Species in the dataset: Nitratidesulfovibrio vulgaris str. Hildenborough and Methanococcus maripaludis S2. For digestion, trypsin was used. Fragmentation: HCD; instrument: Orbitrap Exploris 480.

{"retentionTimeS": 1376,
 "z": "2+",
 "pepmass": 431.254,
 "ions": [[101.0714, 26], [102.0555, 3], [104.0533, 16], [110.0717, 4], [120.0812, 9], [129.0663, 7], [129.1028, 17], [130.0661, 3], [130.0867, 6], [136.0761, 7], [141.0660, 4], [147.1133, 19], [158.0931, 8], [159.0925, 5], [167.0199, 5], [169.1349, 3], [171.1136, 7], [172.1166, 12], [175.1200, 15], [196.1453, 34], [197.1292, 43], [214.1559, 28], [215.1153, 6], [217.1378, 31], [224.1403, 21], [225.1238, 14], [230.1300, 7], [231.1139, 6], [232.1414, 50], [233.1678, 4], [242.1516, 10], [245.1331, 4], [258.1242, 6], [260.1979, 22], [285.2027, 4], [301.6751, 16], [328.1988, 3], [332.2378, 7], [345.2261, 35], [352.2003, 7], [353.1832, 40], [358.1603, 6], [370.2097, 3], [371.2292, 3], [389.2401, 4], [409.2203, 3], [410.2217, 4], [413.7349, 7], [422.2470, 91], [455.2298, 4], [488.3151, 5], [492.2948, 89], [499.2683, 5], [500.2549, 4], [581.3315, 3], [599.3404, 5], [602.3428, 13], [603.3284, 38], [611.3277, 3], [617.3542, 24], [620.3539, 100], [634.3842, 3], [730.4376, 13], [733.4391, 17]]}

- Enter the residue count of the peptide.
  7 residues in total.

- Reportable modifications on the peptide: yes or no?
  Negative.

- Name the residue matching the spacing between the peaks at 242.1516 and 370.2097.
  The observed gap, 128.0581, agrees with the residue mass of glutamine (Q), 128.0586.

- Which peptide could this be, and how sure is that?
  QLQFIGR, firm, 99%

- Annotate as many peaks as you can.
  175.1200 (y1); 232.1414 (y2); 345.2261 (y3); 492.2948 (y4); 620.3539 (y5); 733.4391 (y6); 242.1516 (b2); 370.2097 (b3); 158.0931 (y1-NH3); 215.1153 (y2-NH3); 328.1988 (y3-NH3); 603.3284 (y5-NH3); 224.1403 (b2-H2O); 225.1238 (b2-NH3); 352.2003 (b3-H2O); 353.1832 (b3-NH3); 499.2683 (b4-H2O); 500.2549 (b4-NH3); 101.0714 (a1); 214.1559 (a2); 422.2470 (precursor-H2O++); 171.1136 (IG internal); 120.0812 (imm. F)